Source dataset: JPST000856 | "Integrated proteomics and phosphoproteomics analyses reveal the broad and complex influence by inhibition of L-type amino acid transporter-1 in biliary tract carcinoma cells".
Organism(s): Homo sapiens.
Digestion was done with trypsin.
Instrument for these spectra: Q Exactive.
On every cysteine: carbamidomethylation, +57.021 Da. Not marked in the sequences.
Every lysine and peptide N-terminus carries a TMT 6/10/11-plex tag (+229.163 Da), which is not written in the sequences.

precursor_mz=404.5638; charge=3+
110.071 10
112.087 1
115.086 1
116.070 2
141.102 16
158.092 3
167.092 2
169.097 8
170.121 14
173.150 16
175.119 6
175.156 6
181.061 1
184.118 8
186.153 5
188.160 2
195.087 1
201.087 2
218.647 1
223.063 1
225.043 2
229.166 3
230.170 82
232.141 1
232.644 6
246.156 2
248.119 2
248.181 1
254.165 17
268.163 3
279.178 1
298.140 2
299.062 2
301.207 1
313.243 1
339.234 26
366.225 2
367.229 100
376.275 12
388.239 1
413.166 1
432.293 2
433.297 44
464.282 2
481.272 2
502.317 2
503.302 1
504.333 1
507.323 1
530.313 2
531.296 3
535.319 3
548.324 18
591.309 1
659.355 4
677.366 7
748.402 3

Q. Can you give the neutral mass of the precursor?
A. 1210.670 Da. Working: subtract the proton mass 1.00728 from the m/z, then multiply by 3.

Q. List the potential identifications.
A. HPAEN(+0.98)GK - firm

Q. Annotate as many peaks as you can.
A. 110.071 imm. H; 141.102 int. PA-CO; 169.097 int. PA; 184.118 b1(2+); 201.087 int. AE; 230.170 cleaved tag; 232.644 b2(2+); 268.163 b3(2+); 298.140 int. PAE; 339.234 a1; 367.229 b1; 376.275 y1; 413.166 int. PAEN(+0.98); 433.297 y2; 464.282 b2; 507.323 a3; 530.313 y3-H2O; 531.296 y3-NH3; 535.319 b3; 548.324 y3; 659.355 y4-H2O; 677.366 y4; 748.402 y5

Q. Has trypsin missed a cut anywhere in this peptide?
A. None were missed.